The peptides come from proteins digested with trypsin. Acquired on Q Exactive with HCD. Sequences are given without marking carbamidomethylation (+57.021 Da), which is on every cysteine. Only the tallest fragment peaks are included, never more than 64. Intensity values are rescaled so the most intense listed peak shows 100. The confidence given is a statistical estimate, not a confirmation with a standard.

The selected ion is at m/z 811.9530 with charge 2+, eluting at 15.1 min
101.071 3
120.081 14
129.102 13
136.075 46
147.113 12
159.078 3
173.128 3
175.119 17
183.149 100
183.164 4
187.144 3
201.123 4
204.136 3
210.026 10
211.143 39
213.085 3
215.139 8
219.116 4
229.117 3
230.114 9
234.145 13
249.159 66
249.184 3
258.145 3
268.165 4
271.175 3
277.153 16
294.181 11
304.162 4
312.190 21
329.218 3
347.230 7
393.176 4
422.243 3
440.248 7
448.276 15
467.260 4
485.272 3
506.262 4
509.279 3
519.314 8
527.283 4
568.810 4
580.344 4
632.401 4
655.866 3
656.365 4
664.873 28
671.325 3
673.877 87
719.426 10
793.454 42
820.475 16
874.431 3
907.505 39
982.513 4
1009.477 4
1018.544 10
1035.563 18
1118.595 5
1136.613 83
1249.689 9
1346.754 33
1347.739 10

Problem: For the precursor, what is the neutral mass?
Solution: 1621.891 Da, obtained as 2 × (m/z − 1.00728).

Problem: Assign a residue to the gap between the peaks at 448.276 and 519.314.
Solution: The match is alanine (A): gap 71.038, residue mass 71.037.

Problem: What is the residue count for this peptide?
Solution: Number of residues: 15.

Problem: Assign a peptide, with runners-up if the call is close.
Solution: YIPITQSTSLATLSK 0.99

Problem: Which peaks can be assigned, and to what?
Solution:
  101.071 immonium Q
  129.102 y1-H2O
  136.075 immonium Y
  147.113 y1
  173.128 int. SL-CO
  183.149 int. IP-CO
  187.144 int. IT-CO
  201.123 int. SL
  211.143 int. IP
  215.139 int. IT
  230.114 int. TQ
  234.145 y2
  249.159 a2
  277.153 b2
  294.181 int. PIT-H2O
  312.190 int. PIT
  329.218 y3-H2O
  347.230 y3
  440.248 int. PITQ
  448.276 y4
  509.279 y10-H2O^2
  519.314 y5
  527.283 int. PITQS
  568.810 y11^2
  632.401 y6
  664.873 y13-H2O^2
  673.877 y13^2
  719.426 y7
  820.475 y8
  907.505 y9
  1018.544 y10-NH3
  1035.563 y10
  1118.595 y11-H2O
  1136.613 y11
  1249.689 y12
  1346.754 y13

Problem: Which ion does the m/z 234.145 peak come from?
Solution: Identity of m/z 234.145: y2 - the last 2 residues (SK), charge 1+.

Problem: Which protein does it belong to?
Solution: Cystathionine beta-synthase (cysB, P46794, Dictyostelium discoideum), residues 448 to 462.

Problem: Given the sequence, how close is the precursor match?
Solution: That is an error of -0.8 ppm, since the calculated m/z is 811.9536.